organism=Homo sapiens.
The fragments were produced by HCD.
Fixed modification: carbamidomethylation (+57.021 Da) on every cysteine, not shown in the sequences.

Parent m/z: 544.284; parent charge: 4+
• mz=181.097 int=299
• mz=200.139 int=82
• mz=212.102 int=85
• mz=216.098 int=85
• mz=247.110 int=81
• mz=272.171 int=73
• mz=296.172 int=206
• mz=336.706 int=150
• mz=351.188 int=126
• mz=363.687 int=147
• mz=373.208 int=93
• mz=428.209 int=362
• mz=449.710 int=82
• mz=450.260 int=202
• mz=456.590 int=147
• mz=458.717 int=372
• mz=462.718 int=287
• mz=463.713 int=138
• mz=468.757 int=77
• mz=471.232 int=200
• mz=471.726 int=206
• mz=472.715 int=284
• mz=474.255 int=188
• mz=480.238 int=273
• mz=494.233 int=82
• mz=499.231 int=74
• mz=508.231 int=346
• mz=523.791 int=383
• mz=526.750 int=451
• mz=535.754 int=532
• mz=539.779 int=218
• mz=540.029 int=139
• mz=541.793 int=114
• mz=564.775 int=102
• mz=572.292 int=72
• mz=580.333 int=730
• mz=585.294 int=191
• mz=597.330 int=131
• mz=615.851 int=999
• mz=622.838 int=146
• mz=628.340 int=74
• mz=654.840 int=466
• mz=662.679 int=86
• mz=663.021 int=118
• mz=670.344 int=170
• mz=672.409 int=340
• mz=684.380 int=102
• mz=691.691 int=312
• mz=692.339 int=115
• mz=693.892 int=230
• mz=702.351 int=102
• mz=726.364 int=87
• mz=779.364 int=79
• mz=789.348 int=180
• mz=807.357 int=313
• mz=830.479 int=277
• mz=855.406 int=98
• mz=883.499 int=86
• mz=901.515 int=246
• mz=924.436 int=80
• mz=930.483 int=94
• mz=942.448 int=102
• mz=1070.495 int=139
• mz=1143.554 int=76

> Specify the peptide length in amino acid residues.
19 amino acid residues.

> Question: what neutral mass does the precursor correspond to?
It is 2173.107 Da, since (m/z − 1.00728) × 4 gives that value.

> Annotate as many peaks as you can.
y_2 +PR	272.171
y_4++ +RY	296.172
y_8++	474.255
y_9++ +V	523.791
y_10++ +L	580.333
y_11++ +A	615.851
y_12++ +H	684.380
y_12+++	456.590
y_17+++	662.679
y_18+++ +S	691.691
b_7	807.357
b_8++ +H	472.715
b_9++ +A	508.231
b_10++ +L	564.775
y_8-NH3	930.483
b_7-H2O	789.348
b_8-H2O++	463.713
b_9-H2O++	499.231
b_14-NH3++	726.364
a_7	779.364
p-H2O++++	539.779
p-NH3++++	540.029

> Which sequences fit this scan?
- TSDRPYSHALVAGIDRYPR (prob. 99%)

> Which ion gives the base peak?
m/z 615.851 is identified as y_11++, representing the last 11 residues (ALVAGIDRYPR), charge 2+.